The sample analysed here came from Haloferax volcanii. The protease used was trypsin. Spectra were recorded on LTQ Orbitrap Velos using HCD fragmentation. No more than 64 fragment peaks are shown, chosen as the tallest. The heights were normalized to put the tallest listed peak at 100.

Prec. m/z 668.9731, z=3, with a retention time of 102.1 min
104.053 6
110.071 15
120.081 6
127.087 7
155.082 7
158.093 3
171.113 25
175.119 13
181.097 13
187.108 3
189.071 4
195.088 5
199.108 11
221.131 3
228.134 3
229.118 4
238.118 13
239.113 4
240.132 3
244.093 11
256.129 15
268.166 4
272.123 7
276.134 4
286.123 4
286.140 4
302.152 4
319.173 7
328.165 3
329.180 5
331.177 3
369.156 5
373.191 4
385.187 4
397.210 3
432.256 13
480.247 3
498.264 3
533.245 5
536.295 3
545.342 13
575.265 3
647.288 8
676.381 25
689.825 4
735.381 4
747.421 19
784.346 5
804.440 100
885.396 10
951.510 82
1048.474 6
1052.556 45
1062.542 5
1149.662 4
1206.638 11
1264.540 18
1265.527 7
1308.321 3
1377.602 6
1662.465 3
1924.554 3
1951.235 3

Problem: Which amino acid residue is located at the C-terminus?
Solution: The residue is arginine (R).

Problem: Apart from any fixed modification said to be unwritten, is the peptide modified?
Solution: No modification to report.

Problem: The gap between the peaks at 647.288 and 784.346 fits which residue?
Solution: Taking the difference yields 137.058, in agreement with histidine (H), residue mass 137.059.

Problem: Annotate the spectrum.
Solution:
175.119 y1
533.245 y4
647.288 y5
784.346 y6
885.396 y7
1264.540 y10
1377.602 y11
272.123 b3
158.093 y1-NH3
110.071 Imm-H

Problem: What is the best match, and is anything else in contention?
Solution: GDVAGDIIDTYTHNWGDR
Reliability: 99%
Probable co-eluting peptide: MGPTFGAMLLSGR (2+), giving b3 286.123, y3 319.173, y4 432.256, y5 545.342, y6 676.381, y7 747.421, y8 804.440, y9 951.510, y10 1052.556